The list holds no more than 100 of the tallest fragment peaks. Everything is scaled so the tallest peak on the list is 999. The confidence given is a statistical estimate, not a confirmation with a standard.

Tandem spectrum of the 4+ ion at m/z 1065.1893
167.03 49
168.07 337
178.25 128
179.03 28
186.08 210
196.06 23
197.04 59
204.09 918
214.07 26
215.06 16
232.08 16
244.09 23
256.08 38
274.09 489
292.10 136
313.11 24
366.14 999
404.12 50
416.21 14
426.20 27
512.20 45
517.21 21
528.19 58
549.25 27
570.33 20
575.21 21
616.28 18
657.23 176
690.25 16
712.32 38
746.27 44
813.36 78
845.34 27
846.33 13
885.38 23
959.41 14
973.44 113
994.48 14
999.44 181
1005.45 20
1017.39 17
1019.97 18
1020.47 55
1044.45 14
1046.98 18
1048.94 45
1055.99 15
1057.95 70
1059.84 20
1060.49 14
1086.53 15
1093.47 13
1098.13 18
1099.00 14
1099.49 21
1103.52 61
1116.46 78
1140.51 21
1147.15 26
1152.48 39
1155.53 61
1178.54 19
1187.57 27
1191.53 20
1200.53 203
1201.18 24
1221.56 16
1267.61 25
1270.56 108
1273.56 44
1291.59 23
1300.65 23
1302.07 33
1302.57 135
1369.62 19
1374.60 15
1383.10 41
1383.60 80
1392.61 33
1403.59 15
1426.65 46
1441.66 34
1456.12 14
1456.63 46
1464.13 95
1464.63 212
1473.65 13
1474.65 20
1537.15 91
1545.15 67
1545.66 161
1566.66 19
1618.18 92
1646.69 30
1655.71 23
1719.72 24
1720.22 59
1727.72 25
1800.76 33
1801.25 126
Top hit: DQC[Carbamidomethyl]IVDDITYNVN[Glycan:HexNAc4Hex5Fuc1NeuAc1]DTFHK isolated at M+1
Confidence: probable, 90%
Formula: C173H270N30O91S
Monoisotopic mass: 4255.7143 Da
Explained intensity: 63%
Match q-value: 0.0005
Source protein: Fibronectin (FN1, P02751)
Protein positions: 516-533
Protein's organism: Homo sapiens
Order not fixed by the main ion series: D1-Q2, T9-K18
Ion assignments: 168.07 ox HexNAc-2H2O; 186.08 ox HexNAc-H2O; 204.09 ox HexNAc; 244.09 b_2; 274.09 ox NeuAc-H2O; 292.10 ox NeuAc; 366.14 ox HexHexNAc; 404.12 b_3; 512.20 ox HexHexNAcFuc; 517.21 b_4; 528.19 ox Hex2HexNAc; 616.28 b_5; 657.23 ox HexHexNAcNeuAc; 846.33 b_7; 959.41 b_8; 1099.00 Y0++; 1099.49 Y0++ 13C; 1200.53 Y1++; 1221.56 y_10-NH3; 1273.56 Y1+Fuc++; 1302.07 Y2++; 1302.57 Y2++ 13C; 1383.10 Y3++; 1383.60 Y3++ 13C; 1464.13 Y4++; 1464.63 Y4++ 13C; 1545.15 Y5++; 1545.66 Y5++ 13C

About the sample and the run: Sample: Homo sapiens. Experimental condition: material: blood plasma IgG; clinical group: healthy control. Enzymatic digestion was performed using trypsin. Mass spectrometer: Orbitrap Fusion Lumos. Fragmentation method: HCD.